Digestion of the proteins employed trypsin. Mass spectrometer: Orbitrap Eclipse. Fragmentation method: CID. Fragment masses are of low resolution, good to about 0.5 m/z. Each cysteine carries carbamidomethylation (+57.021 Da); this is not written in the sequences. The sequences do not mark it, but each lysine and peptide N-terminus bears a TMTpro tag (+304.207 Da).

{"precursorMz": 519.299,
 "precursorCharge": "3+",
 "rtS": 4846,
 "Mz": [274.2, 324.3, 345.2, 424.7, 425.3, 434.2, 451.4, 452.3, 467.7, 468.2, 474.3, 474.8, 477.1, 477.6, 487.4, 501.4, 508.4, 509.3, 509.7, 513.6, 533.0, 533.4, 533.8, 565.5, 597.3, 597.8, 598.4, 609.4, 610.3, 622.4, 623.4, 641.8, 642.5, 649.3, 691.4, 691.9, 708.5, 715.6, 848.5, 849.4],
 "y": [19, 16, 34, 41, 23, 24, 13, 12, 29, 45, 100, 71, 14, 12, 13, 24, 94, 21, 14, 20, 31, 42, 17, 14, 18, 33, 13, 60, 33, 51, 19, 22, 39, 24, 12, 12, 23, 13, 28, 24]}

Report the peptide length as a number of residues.
Number of residues: 11.

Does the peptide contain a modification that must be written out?
Modifications to report: none.

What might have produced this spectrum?
#1 FLGPEVTYAVR (near certain)

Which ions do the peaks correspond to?
274.2 y2 | 345.2 y3 | 424.7 b5^2 | 468.2 y8^2 | 474.3 b6^2 | 487.4 y9-H2O^2 | 508.4 y4 | 509.3 y4+i | 513.6 p-H2O^3 | 565.5 b2 | 609.4 y5 | 622.4 b3 | 623.4 b3+i | 641.8 b9^2 | 691.9 b10^2 | 708.5 y6 | 848.5 b5

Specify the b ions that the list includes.
b2, b3, b5, b6, b9 and b10.